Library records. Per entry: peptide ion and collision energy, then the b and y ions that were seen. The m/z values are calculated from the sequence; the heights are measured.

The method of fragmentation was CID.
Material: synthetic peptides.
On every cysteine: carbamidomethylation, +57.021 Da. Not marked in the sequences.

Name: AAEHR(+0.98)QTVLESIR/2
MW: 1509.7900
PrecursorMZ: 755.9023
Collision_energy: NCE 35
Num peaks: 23
288.20 20 y(2)
375.24 200 y(3)
409.18 130 b(4)
504.28 170 y(4)
551.81 10 y(9)^2+
566.27 40 b(5)
612.30 160 b(11)^2+
617.36 290 y(5)
620.34 390 y(10)^2+
684.87 70 y(11)^2+
694.33 90 b(6)
716.43 180 y(6)
720.38 40 y(12)^2+
795.37 30 b(7)
817.48 280 y(7)
894.44 120 b(8)
945.54 999 y(8)
1007.53 100 b(9)
1102.62 220 y(9)
1136.57 100 b(10)
1223.60 20 b(11)
1239.68 30 y(10)
1336.69 10 b(12)

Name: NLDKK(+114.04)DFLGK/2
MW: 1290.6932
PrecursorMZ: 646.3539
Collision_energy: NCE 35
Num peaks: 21
204.13 240 y(2)
228.13 130 b(2)
317.22 150 y(3)
343.16 100 b(3)
464.29 719 y(4)
471.26 30 b(4)
475.28 539 y(7)^2+
488.25 10 b(7)^2+
532.79 999 y(8)^2+
544.79 20 b(8)^2+
573.30 20 b(9)^2+
579.31 290 y(5)
589.33 859 y(9)^2+
713.39 100 b(5)
821.45 500 y(6)
828.42 509 b(6)
949.55 310 y(7)
975.49 150 b(7)
1064.57 529 y(8)
1088.57 529 b(8)
1145.59 160 b(9)

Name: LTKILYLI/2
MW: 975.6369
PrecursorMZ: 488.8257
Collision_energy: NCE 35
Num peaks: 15
215.14 140 b(2)
245.19 330 y(2)
343.23 70 b(3)
366.74 30 b(6)^2+
408.25 709 y(3)
423.28 649 b(7)^2+
432.28 60 y(7)^2+
456.32 90 b(4)
521.33 50 y(4)
569.40 999 b(5)
634.42 80 y(5)
732.47 460 b(6)
762.51 360 y(6)
845.55 939 b(7)
863.56 110 y(7)

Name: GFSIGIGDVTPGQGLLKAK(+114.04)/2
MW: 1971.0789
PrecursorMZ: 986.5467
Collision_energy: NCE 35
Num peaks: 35
332.19 70 y(2)
405.21 10 b(4)
460.29 120 y(3)
462.23 20 b(5)
513.31 20 y(9)^2+
573.37 70 y(4)
575.32 30 b(6)
613.37 10 y(11)^2+
632.34 10 b(7)
686.46 30 y(5)
699.39 20 y(13)^2+
743.48 130 y(6)
747.37 90 b(8)
755.93 50 y(14)^2+
784.44 90 y(15)^2+
840.99 60 y(16)^2+
846.44 50 b(9)
856.47 10 b(18)^2+
871.54 20 y(7)
884.50 60 y(17)^2+
928.56 90 y(8)
947.48 130 b(10)
1025.61 999 y(9)
1101.56 10 b(12)
1126.66 360 y(10)
1225.73 160 y(11)
1229.62 40 b(13)
1340.75 90 y(12)
1397.77 350 y(13)
1399.72 70 b(15)
1510.86 30 y(14)
1512.81 60 b(16)
1567.88 90 y(15)
1640.90 50 b(17)
1711.94 50 b(18)

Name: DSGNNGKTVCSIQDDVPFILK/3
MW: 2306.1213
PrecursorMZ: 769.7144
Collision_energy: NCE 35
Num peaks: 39
260.20 80 y(2)
260.68 30 y(4)^2+
373.28 40 y(3)
374.13 30 b(4)
437.21 20 b(9)^2+
488.17 50 b(5)
517.22 30 b(10)^2+
520.35 30 y(4)
537.80 250 y(9)^2+
545.20 30 b(6)
560.74 250 b(11)^2+
594.34 170 y(10)^2+
617.40 999 y(5)
637.85 110 y(11)^2+
673.29 190 b(7)
681.31 370 b(13)^2+
716.47 200 y(6)
717.87 170 y(12)^2+
738.82 330 b(14)^2+
774.34 20 b(8)
796.34 140 b(15)^2+
817.93 20 y(14)^2+
831.50 280 y(7)
845.87 549 b(16)^2+
873.41 220 b(9)
881.97 40 y(15)^2+
894.40 30 b(17)^2+
910.48 100 y(16)^2+
946.52 629 y(8)
967.93 100 b(18)^2+
1024.53 330 y(18)^2+
1033.44 110 b(10)
1053.04 40 y(19)^2+
1074.58 779 y(9)
1081.02 250 b(20)^2+
1120.47 80 b(11)
1187.67 40 y(10)
1233.55 210 b(12)
1274.70 40 y(11)

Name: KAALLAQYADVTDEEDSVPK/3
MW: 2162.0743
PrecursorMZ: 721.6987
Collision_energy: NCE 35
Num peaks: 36
244.17 250 y(2)
343.23 40 y(3)
384.26 30 b(4)
430.27 40 y(4)
465.77 20 b(9)^2+
497.34 80 b(5)
510.23 40 y(9)^2+
523.29 40 b(10)^2+
545.29 70 y(5)
559.76 60 y(10)^2+
568.38 50 b(6)
572.82 160 b(11)^2+
617.28 20 y(11)^2+
623.35 130 b(12)^2+
652.80 10 y(12)^2+
674.34 80 y(6)
680.86 110 b(13)^2+
696.44 50 b(7)
745.38 40 b(14)^2+
798.36 70 y(14)^2+
803.38 80 y(7)
809.90 90 b(15)^2+
833.88 30 y(15)^2+
859.50 30 b(8)
867.42 70 b(16)^2+
910.93 140 b(17)^2+
918.41 170 y(8)
930.54 30 b(9)
946.96 60 y(17)^2+
960.47 999 b(18)^2+
982.48 20 y(18)^2+
1008.99 30 b(19)^2+
1019.45 190 y(9)
1045.57 30 b(10)
1144.64 50 b(11)
1233.55 20 y(11)

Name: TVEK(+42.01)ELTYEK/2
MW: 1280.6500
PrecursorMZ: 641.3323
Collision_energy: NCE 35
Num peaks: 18
201.12 100 b(2)
276.16 70 y(2)
330.17 50 b(3)
439.22 370 y(3)
476.75 10 y(7)^2+
500.27 130 b(4)
540.27 549 y(4)
541.27 999 y(8)^2+
590.81 70 y(9)^2+
629.31 100 b(5)
653.35 220 y(5)
742.40 170 b(6)
782.39 390 y(6)
843.45 110 b(7)
952.50 290 y(7)
1006.51 30 b(8)
1081.54 909 y(8)
1135.55 130 b(9)

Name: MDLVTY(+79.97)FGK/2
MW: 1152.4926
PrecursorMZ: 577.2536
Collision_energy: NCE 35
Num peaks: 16
204.13 10 y(2)
247.07 190 b(2)
351.20 70 y(3)
360.16 420 b(3)
454.22 50 y(7)^2+
459.23 250 b(4)
511.73 40 y(8)^2+
560.27 70 b(5)
594.23 190 y(4)
695.28 999 y(5)
794.35 470 y(6)
803.30 40 b(6)
907.43 280 y(7)
950.37 20 b(7)
1007.39 20 b(8)
1022.46 100 y(8)

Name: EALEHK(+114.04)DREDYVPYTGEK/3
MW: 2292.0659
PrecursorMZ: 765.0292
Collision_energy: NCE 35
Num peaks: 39
276.16 20 y(2)
314.17 20 b(3)
333.18 70 y(3)
347.67 30 y(6)^2+
397.21 10 y(7)^2+
411.71 10 b(6)^2+
434.22 90 y(4)
443.21 30 b(4)
469.22 10 b(7)^2+
536.25 20 y(9)^2+
547.27 40 b(8)^2+
580.27 80 b(5)
597.29 60 y(5)
600.77 20 y(10)^2+
611.79 150 b(9)^2+
669.31 320 b(10)^2+
678.83 230 y(11)^2+
694.34 999 y(6)
736.34 460 y(12)^2+
750.84 50 b(11)^2+
793.41 140 y(7)
800.37 230 b(12)^2+
822.41 50 b(6)
848.90 50 b(13)^2+
857.41 350 y(13)^2+
925.94 999 y(14)^2+
930.43 80 b(14)^2+
937.44 60 b(7)
956.47 400 y(8)
980.96 80 b(15)^2+
990.46 350 y(15)^2+
1009.47 60 b(16)^2+
1047.00 170 y(16)^2+
1071.50 130 y(9)
1073.99 150 b(17)^2+
1082.52 10 y(17)^2+
1093.54 10 b(8)
1200.54 50 y(10)
1599.74 30 b(12)